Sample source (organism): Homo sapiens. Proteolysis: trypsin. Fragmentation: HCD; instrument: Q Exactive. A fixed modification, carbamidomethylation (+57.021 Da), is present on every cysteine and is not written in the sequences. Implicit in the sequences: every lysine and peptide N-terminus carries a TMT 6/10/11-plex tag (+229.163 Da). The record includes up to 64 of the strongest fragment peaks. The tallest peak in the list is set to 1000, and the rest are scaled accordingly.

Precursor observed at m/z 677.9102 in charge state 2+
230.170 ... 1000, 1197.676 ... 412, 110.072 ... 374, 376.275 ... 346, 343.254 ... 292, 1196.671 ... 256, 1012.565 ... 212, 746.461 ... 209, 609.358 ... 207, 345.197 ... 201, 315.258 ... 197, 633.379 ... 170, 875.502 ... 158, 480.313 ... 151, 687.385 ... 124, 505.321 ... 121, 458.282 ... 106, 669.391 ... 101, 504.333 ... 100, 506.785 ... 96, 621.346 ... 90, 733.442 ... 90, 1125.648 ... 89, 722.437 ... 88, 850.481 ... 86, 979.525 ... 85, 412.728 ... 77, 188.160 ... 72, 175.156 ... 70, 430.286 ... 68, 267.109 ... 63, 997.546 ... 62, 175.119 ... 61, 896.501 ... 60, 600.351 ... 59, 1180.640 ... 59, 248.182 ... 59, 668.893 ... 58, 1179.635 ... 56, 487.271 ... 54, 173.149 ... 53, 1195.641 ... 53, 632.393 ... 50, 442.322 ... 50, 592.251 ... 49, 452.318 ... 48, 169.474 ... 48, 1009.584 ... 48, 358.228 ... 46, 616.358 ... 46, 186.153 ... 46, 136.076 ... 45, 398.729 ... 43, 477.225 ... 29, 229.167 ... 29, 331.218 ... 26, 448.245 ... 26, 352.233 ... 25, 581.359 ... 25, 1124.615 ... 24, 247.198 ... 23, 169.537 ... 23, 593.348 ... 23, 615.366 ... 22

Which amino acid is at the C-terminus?
Lysine, symbol K.

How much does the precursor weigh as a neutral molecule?
With 1.00728 as the proton mass, (m/z − 1.00728) × 2 = 1353.806 Da.

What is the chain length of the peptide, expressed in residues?
Peptide length = 7 residues.

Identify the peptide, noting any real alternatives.
LHELQEK (0.90)

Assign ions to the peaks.
110.072 → Imm-H
230.170 → intact tag
267.109 → int. HE
315.258 → a1+
343.254 → b1+
376.275 → y1+
452.318 → a2+
480.313 → b2+
505.321 → y2+
506.785 → y6++
581.359 → a3+
609.358 → b3+
615.366 → y3-H2O+
616.358 → y3-NH3+
633.379 → y3+
669.391 → precursor-NH3++
722.437 → b4+
746.461 → y4+
875.502 → y5+
1012.565 → y6+

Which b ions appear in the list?
b1, b2, b3 and b4.

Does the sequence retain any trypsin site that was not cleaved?
Zero.

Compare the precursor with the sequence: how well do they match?
Expected m/z 677.9084; deviation +2.7 ppm.

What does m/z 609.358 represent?
Ion b3+ is the peak at m/z 609.358: the first 3 residues (LHE), charge 1+.